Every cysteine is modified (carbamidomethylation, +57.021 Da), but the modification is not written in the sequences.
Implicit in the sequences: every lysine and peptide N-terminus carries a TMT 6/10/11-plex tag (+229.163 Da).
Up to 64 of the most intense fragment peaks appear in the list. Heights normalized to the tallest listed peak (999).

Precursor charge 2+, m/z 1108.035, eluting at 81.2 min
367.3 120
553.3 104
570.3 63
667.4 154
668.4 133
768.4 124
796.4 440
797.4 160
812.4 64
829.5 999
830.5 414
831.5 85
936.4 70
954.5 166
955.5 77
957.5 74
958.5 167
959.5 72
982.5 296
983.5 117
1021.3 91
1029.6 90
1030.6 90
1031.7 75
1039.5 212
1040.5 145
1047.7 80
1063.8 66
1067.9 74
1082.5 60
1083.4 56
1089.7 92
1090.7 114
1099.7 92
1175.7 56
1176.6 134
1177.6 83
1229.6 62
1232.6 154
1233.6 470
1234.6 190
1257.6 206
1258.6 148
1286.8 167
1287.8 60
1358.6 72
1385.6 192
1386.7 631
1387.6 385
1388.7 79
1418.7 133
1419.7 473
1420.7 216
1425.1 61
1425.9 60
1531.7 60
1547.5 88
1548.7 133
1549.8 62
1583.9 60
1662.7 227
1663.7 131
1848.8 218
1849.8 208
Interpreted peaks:
m/z 829.5: y_7
m/z 958.5: y_8
m/z 1176.6: y_10
m/z 1233.6: y_11
m/z 1419.7: y_12
m/z 1548.7: y_13
m/z 1662.7: y_14
m/z 1848.8: y_15
m/z 367.3: b_1
m/z 553.3: b_2
m/z 667.4: b_3
m/z 796.4: b_4
m/z 982.5: b_5
m/z 1039.5: b_6
m/z 1257.6: b_8
m/z 1386.7: b_9
m/z 812.4: y_7-NH3
m/z 1531.7: y_13-NH3
m/z 768.4: a_4
m/z 954.5: a_5
m/z 1082.5: a_7
m/z 1229.6: a_8
m/z 1358.6: a_9
m/z 1583.9: a_11
m/z 797.4: b_4 iso1
m/z 830.5: y_7 iso1
m/z 959.5: y_8 iso1
m/z 983.5: b_5 iso1
m/z 1040.5: b_6 iso1
m/z 1177.6: y_10 iso1
m/z 1234.6: y_11 iso1
m/z 1258.6: b_8 iso1
m/z 1387.6: b_9 iso1
m/z 1420.7: y_12 iso1
m/z 1549.8: y_13 iso1
m/z 1663.7: y_14 iso1
m/z 1849.8: y_15 iso1
Suggested sequence: HWNEWGAFQ[Deamidated]PQMQAVR
Confidence: low
Alternatives: HWNEWGAFQPQMQ[Deamidated]AVR (very low); HWNEWGAFQPQ[Deamidated]MQAVR (very low)
The fragments leave the site open.
Neutral mass: 2214.055 Da

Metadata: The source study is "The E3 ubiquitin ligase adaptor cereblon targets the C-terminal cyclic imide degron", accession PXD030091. Species in the dataset: Homo sapiens and Bos taurus. Digestion: trypsin. For these measurements the instrument was Orbitrap Fusion Lumos and fragmentation was done by CID. The fragment scans are low resolution (about ±0.5 m/z).